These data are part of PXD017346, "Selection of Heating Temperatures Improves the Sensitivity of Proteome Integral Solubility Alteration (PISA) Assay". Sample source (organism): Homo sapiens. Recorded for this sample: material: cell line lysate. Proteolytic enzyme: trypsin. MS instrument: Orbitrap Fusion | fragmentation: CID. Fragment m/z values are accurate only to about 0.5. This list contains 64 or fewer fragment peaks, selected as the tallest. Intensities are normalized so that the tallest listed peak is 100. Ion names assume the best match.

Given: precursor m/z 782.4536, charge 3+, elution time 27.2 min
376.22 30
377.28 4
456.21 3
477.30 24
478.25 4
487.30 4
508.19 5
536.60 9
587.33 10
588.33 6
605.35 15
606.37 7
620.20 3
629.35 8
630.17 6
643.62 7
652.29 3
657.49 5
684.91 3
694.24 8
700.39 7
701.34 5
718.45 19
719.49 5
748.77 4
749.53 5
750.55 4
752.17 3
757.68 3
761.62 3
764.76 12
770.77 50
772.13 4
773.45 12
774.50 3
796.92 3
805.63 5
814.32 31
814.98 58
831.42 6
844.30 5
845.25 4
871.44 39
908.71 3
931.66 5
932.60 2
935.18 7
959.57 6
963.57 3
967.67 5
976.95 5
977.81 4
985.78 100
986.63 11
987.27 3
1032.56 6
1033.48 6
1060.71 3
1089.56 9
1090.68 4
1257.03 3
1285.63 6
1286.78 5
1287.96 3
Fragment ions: 376.22 y1, 377.28 y1 iso1, 477.30 y2, 478.25 y2 iso1, 487.30 b3, 587.33 y3-H2O, 605.35 y3, 606.37 y3 iso1, 629.35 y9^2, 657.49 y10^2, 694.24 b13^2, 700.39 y4-H2O, 718.45 y4, 719.49 y4 iso1, 773.45 b6, 774.50 b6 iso1, 814.32 b15^2, 871.44 b16^2, 959.57 y6, 985.78 b18^2, 1032.56 b9, 1060.71 y7, 1089.56 b10, 1090.68 b10 iso1, 1285.63 b12, 1286.78 b12 iso1
Peptide: [TMT6plex]-SAVTGQASTGPVTQIIQTK[TMT6plex] - secure, 99%
Mods: a TMT 6/10/11-plex tag on the N-terminus and a TMT 6/10/11-plex tag on K19
Mass error: +0.9 ppm
Cleavages seen: 10 of 18
Protein match: Host cell factor 1 (HCFC1, P51610)
Protein positions: 695-713
Taxon: Homo sapiens
Cleavage: one end was not made by the enzyme
Order taken from the database: S1-V3, T4-Q6, A7-T9, P11-V12, Q14-I15